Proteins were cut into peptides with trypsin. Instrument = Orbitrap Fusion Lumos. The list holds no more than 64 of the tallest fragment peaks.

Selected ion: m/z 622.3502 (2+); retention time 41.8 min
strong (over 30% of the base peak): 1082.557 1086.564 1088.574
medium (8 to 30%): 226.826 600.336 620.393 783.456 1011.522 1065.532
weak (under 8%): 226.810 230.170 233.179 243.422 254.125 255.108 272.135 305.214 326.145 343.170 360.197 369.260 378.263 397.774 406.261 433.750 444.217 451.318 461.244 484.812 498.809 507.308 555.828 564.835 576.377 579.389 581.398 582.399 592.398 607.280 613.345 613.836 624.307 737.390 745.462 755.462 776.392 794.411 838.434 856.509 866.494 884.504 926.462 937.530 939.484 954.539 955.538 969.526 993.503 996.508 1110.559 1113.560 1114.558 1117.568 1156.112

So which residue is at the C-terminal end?
The residue is arginine (R).

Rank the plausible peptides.
  (tmtpro)-TTLYTANR | near certain

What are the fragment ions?
y2-NH3	272.135
whole tag	305.214
y3-NH3	343.170
y3	360.197
a1	378.263
b1	406.261
y4-NH3	444.217
y4	461.244
b2	507.308
a3	592.398
y5-NH3	607.280
prec-H2O^2	613.345
prec-NH3^2	613.836
b3	620.393
y5	624.307
y6	737.390
a4	755.462
b4	783.456
y7	838.434
a5	856.509
b5-H2O	866.494
b5	884.504
b6-H2O	937.530
b6	955.538

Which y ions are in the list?
y3, y4, y5, y6 and y7.

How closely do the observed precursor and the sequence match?
The mass error is -2.8 ppm, as the calculated m/z is 622.3519.

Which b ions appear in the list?
b1, b2, b3, b4, b5 and b6.